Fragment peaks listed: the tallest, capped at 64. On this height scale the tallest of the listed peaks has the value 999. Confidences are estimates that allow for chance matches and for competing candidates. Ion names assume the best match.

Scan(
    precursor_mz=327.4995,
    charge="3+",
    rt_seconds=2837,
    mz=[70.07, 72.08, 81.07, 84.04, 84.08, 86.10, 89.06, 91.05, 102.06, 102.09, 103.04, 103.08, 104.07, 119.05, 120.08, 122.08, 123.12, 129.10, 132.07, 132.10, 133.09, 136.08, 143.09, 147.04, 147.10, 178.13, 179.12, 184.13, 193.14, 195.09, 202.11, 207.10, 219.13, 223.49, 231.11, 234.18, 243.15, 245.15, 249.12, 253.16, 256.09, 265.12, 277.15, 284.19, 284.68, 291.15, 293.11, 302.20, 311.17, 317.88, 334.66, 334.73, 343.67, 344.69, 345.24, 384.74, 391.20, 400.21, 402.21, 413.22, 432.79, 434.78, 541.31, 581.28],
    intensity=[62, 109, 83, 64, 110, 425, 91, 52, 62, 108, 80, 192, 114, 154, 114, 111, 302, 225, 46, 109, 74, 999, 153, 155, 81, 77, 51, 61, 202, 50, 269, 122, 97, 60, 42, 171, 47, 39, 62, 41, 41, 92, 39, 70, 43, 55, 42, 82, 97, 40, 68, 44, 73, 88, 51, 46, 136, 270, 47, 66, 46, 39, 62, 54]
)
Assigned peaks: immonium Y (136.08); immonium L/I (86.10); y_7-H2O^2 (400.21); immonium F (120.08); immonium K-NH3 (84.08); y_1 (132.10); y_2 (219.13); a_2 (265.12); y_6^2 (344.69); y_4 (413.22); immonium E-H2O (84.04); y_5 (541.31); immonium E (102.06); b_2 (293.11)
Candidates, best first: {"YEFKGHSL": "99%"}
Mods: none
Formula: C46H65N11O13
Intensity explained: 36%
Bond coverage: 5 of 7
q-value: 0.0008
Neutral mass: 979.477 Da

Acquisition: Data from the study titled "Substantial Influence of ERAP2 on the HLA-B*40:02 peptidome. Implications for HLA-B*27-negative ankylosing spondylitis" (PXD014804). Sample from Homo sapiens. The sample: strain: HMy2.C1R transfected with HLA-B*40:02; material: B lymphoblastoid cells; extract: HLA class I-bound peptides (W6/32 immunoaffinity, acid elution). Digestion enzyme: none used. Instrument: Q Exactive; fragmentation: HCD.